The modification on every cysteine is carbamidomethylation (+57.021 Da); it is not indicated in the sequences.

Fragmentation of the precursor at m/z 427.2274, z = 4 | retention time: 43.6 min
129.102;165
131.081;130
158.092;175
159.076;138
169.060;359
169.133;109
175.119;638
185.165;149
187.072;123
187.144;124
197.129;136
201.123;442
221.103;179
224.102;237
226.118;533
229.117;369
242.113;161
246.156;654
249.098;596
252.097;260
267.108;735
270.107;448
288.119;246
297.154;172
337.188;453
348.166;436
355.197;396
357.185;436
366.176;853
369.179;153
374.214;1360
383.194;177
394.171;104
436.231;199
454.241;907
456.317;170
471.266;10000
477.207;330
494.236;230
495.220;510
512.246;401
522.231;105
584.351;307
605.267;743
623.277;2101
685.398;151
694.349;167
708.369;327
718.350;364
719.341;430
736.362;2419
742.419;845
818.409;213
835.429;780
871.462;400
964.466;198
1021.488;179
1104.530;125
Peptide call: EHVEQLVEGTIPQAR
Certainty: 99%
Modified residues: none | Formula: C73H120N22O25 | Calculated mass: 1704.8795 Da | Backbone bonds with an ion: 13 of 14 | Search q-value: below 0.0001 | From protein: hydroxyacid-oxoacid transhydrogenase (SMACR_00662, A0A8S8ZY61) | Protein positions: 516-530 | Species: Sordaria macrospora | Precursor neutral mass: 1704.880 Da | Residues the ladder does not order: E1-H2
Peak identities: 175.119 y1 +R | 246.156 y2 +A | 374.214 y3 +Q | 471.266 y4 +P | 584.351 y5 +I | 685.398 y6 +T | 742.419 y7 +G | 871.462 y8 +E | 436.231 y8++ | 267.108 b2 +EH | 366.176 b3 +V | 495.220 b4 +E | 623.277 b5 +Q | 736.362 b6 +L | 835.429 b7 +V | 964.466 b8 +E | 1021.488 b9 +G | 158.092 y1-NH3 | 357.185 y3-NH3 | 454.241 y4-NH3 | 249.098 b2-H2O | 348.166 b3-H2O | 477.207 b4-H2O | 605.267 b5-H2O | 718.350 b6-H2O | 719.341 b6-NH3 | 818.409 b7-NH3 | 1104.530 b10-H2O | 708.369 a6 | 131.081 internal-GT-CO | 159.076 internal-GT | 169.060 internal-EG-H2O | 187.072 internal-EG | 201.123 internal-VE-CO | 226.118 internal-PQ | 229.117 internal-VE | 270.107 internal-EGT-H2O | 288.119 internal-EGT | 297.154 internal-PQA | 494.236 internal-HVEQ

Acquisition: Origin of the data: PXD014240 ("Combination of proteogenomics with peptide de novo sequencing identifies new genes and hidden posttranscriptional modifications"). This sample is of Sordaria macrospora origin. The digestion used trypsin.